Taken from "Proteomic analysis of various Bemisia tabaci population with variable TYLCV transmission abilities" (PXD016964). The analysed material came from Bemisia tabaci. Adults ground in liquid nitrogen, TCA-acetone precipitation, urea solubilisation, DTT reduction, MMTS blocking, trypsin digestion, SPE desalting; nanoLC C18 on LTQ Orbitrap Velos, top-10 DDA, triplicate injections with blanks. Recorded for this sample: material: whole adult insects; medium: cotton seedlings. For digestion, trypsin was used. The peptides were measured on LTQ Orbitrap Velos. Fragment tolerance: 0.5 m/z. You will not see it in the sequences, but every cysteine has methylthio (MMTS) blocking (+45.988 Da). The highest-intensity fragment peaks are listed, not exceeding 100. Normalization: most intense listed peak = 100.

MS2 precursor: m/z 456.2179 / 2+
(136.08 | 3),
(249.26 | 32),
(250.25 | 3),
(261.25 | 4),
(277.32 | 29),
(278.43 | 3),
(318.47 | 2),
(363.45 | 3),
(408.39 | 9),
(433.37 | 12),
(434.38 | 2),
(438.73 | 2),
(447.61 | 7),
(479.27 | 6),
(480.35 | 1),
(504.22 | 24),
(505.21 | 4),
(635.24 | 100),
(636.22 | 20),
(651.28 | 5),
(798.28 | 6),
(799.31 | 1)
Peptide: LYMAGDNK [near certain, 99%]
PTMs: none
Theoretical neutral mass: 910.4219 Da
Bonds covered: 5 of 7
Protein: Protein disulfide-isomerase (BEMITA_LOCUS9406, A0A9P0AFJ2)
Protein positions: 444-451
Taxon: Bemisia tabaci
Measured neutral mass: 910.421 Da
Order taken from the database: G5-D6, N7-K8
Peak labels:
immonium Y: 136.08
a2: 249.26
y2: 261.25
b2: 277.32
b3: 408.39
y4: 433.37
y4 iso1: 434.38
b4: 479.27
b4 iso1: 480.35
y5: 504.22
y5 iso1: 505.21
y6: 635.24
y6 iso1: 636.22
b6: 651.28
y7: 798.28
y7 iso1: 799.31